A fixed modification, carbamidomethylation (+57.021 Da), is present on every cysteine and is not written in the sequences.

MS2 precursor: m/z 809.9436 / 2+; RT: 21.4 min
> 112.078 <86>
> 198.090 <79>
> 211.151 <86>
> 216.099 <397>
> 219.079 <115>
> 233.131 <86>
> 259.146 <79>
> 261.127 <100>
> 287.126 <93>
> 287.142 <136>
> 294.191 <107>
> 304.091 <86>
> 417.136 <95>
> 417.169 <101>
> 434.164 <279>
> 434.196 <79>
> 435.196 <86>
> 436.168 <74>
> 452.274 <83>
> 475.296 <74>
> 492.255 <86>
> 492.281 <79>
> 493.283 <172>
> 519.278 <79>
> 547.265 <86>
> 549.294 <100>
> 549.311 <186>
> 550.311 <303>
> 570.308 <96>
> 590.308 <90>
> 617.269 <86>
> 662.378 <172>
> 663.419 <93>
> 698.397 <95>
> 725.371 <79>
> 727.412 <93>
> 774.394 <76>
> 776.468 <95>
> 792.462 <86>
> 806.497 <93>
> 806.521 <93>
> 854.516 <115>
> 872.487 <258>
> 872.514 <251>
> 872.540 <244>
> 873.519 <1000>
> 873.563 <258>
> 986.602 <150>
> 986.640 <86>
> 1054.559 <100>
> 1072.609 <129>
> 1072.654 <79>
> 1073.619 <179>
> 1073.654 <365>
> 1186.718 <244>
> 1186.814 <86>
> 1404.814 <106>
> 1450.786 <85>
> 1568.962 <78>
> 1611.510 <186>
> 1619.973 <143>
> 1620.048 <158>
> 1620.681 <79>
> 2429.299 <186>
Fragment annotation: 492.281 (y4), 549.311 (y5), 662.378 (y6), 872.514 (y8), 1072.654 (y10), 216.099 (b2), 434.164 (b4), 547.265 (b5), 854.516 (y8-H2O), 198.090 (b2-H2O), 417.136 (b4-NH3), 617.269 (b6-NH3)
Peptide call: NTAM(ox)ISIPLLGPTFK
Confidence: confident, 99%
Not ruled out: n/a
PTMs: oxidation on M4; Formula: C74H123N17O21S; Error: -4.5 ppm; Intensity explained: 21%; Bonds covered: 7 of 14; Organism: Penaeus vannamei; Neutral mass: 1617.873 Da; Order not shown by the fragments: N1-T2, A3-M4, S6-I7, P8-L9, P12-K15

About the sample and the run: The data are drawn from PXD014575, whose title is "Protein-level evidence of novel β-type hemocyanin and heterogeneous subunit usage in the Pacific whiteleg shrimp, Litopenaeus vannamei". organism=Penaeus vannamei. Sample conditions: material: hemolymph. Proteins were digested with trypsin. Instrument = TripleTOF 5600.